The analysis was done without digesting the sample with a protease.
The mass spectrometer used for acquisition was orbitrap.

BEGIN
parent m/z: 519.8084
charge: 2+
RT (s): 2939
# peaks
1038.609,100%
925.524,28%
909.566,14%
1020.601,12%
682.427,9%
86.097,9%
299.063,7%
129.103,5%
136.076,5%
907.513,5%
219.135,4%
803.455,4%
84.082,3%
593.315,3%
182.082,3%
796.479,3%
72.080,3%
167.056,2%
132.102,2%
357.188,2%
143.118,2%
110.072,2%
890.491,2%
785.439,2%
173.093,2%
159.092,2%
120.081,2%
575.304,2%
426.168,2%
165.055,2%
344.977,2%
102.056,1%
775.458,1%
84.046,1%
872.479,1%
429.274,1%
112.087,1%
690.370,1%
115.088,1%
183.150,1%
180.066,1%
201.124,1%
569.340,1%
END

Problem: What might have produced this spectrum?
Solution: EARPRPLSL
P(correct): 99%

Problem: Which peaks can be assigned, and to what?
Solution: imm. E-H2O at 84.05; imm. L/I at 86.10; a1 at 102.06; imm. R-NH3 at 112.09; y1 at 132.10; a2 at 173.09; y2-H2O at 201.12; y2 at 219.14; b3 at 357.19; y4 at 429.27; b5-NH3 at 593.32; y6 at 682.43; b6-NH3 at 690.37; b7-NH3 at 803.46; b8-NH3 at 890.49; b8 at 907.51; y8 at 909.57; p at 1038.61

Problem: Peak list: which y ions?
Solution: y1, y2, y4, y6 and y8.

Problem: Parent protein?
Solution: Peroxisome proliferator-activated receptor gamma coactivator-related protein 1 (PPRC1, Q5VV67), residues 745 to 753.